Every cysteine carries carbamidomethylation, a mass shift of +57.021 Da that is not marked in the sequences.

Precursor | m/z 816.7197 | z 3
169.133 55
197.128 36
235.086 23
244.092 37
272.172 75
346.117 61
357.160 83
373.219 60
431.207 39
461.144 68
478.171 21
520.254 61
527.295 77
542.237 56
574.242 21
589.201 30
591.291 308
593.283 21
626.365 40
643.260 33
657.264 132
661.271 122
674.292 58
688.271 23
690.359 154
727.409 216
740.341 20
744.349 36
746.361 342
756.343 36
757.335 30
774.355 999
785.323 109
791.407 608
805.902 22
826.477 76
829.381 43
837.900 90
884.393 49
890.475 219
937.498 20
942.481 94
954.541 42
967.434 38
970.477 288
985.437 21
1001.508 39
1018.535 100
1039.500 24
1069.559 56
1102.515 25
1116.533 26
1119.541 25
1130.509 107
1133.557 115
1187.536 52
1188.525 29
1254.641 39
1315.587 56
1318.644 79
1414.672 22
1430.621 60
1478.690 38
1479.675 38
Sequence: RQECSIPVCGQDQVTVAM[Oxidation]TPR
Confidence in the match: very strong
Modifications: oxidation on M18
Elemental formula: C98H166N32O35S3
Theoretical neutral mass: 2447.1355 Da
Precursor error: +0.7 ppm
Intensity explained: 89%
Protein's organism: Homo sapiens
Stretches of unproven order: R1-C4, P7-V8, P20-R21
Annotated peaks:
* 169.133 = internal-PV-CO
* 197.128 = internal-PV
* 244.092 = internal-QD
* 272.172 = y2
* 346.117 = internal-CGQ
* 357.160 = internal-PVC
* 373.219 = y3
* 461.144 = internal-CGQD
* 520.254 = y4
* 527.295 = y5-CH4SO
* 542.237 = internal-PVCGQ
* 574.242 = b4
* 591.291 = y5
* 626.365 = y6-CH4SO
* 643.260 = b5-H2O
* 657.264 = internal-PVCGQD
* 661.271 = b5
* 690.359 = y6
* 727.409 = y7-CH4SO
* 746.361 = a6
* 756.343 = b6-H2O
* 757.335 = b6-NH3
* 774.355 = b6
* 791.407 = y7
* 805.902 = y15-CH4SO 2+
* 826.477 = y8-CH4SO
* 829.381 = b14 2+
* 837.900 = y15 2+
* 890.475 = y8
* 942.481 = a8
* 954.541 = y9-CH4SO
* 970.477 = b8
* 1001.508 = y9-NH3
* 1018.535 = y9
* 1069.559 = y10-CH4SO
* 1102.515 = a9
* 1116.533 = y10-NH3
* 1130.509 = b9
* 1133.557 = y10
* 1187.536 = b10
* 1254.641 = y12-CH4SO
* 1315.587 = b11
* 1318.644 = y12
* 1414.672 = y13-CH4SO
* 1430.621 = b12

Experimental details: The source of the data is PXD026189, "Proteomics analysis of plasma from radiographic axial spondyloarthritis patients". The origin of the sample is Homo sapiens. Experimental condition: material: depleted plasma; treatment: adalimumab; clinical group: axial spondyloarthritis, non-responder. Cleaved with trypsin. Tandem mass spectra were obtained on Q Exactive HF.